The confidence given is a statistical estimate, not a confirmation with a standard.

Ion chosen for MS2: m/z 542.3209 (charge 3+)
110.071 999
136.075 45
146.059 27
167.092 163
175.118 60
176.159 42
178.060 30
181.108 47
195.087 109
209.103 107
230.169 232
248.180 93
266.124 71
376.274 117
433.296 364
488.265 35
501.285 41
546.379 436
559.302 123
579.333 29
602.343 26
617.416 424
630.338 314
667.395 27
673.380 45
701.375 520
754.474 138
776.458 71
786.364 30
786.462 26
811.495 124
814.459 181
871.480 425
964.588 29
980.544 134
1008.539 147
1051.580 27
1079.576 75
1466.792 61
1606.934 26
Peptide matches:
#1 (tmt)-SNGAAAIGHALGK(tmt), 0.99
Modified residues: a TMT 6/10/11-plex tag on the N-terminus and a TMT 6/10/11-plex tag on K13; Chemical formula: C65[13C]8H123N19[15N]2O20; Mass error: -3.3 ppm; Bond coverage: 10 of 12; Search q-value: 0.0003; Protein's organism: Nematostella vectensis; Neutral mass: 1623.941 Da
What each peak is:
110.071 999 immonium H
136.075 45 ?
146.059 27 ?
167.092 163 int GH-CO
175.118 60 ?
176.159 42 ?
178.060 30 ?
181.108 47 int HA-CO
195.087 109 int GH
209.103 107 int HA
230.169 232 intact tag
248.180 93 ?
266.124 71 int GHA
376.274 117 y1
433.296 364 y2
488.265 35 b3
501.285 41 ?
546.379 436 y3
559.302 123 b4
579.333 29 ?
602.343 26 a5
617.416 424 y4
630.338 314 b5
667.395 27 ?
673.380 45 a6
701.375 520 b6
754.474 138 y5
776.458 71 ?
786.364 30 ?
786.462 26 a7
811.495 124 y6
814.459 181 b7
871.480 425 b8
964.588 29 ?
980.544 134 a9
1008.539 147 b9
1051.580 27 a10
1079.576 75 b10
1466.792 61 ?
1606.934 26 ?

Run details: The sample analysed here came from Nematostella vectensis. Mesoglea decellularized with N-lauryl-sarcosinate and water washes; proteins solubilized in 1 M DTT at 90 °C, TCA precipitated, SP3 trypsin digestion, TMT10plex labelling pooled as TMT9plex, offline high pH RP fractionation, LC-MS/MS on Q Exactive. Sample details: material: decellularized mesoglea (extracellular matrix). Digestion enzyme: trypsin. Acquisition was done on Q Exactive.